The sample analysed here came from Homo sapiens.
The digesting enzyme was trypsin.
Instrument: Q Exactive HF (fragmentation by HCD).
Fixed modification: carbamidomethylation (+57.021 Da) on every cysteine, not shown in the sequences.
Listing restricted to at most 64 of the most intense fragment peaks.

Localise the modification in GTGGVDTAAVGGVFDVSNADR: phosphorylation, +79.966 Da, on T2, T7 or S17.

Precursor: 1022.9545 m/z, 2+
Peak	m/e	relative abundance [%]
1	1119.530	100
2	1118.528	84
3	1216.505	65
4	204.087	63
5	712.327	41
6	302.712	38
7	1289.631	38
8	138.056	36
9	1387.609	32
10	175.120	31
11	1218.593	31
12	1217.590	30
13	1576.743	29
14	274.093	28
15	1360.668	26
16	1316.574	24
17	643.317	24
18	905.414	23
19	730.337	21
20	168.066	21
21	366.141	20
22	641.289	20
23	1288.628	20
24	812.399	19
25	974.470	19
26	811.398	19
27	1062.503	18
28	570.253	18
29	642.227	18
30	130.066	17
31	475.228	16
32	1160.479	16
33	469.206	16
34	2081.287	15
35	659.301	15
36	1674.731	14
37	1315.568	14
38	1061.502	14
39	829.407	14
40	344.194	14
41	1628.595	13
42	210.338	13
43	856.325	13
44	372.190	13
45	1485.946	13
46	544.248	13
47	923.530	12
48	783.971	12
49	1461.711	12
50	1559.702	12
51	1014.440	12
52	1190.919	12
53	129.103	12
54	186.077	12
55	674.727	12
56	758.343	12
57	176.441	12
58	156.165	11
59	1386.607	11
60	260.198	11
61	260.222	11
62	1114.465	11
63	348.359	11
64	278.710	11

The site of modification is S17; the peptide is GTGGVDTAAVGGVFDVS[Phospho]NADR. The ions y5 at 642.227, b9 at 730.337 and y11 at 1216.505 fit S17 and not T7. The site that agrees with y5 at 642.227, b9 at 730.337 and y11 at 1216.505 is S17 and not T2.

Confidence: very high, 99%
Fragment ions: 175.120 = y1; 344.194 = a5; 372.190 = b5; 469.206 = b6-H2O; 475.228 = y4; 544.248 = y5-H3PO4; 570.253 = b7-H2O; 641.289 = b8-H2O; 642.227 = y5; 643.317 = y6-H3PO4; 659.301 = b8; 712.327 = b9-H2O; 730.337 = b9; 758.343 = y7-H3PO4; 811.398 = b10-H2O; 812.399 = b10-H2O iso1; 829.407 = b10; 856.325 = y7; 905.414 = y8-H3PO4; 1014.440 = p-NH3 2+; 1061.502 = y10-H3PO4; 1062.503 = y10-H3PO4 iso1; 1118.528 = y11-H3PO4; 1119.530 = y11-H3PO4 iso1; 1216.505 = y11; 1217.590 = y12-H3PO4; 1218.593 = y12-H3PO4 iso1; 1288.628 = y13-H3PO4; 1315.568 = y12; 1386.607 = y13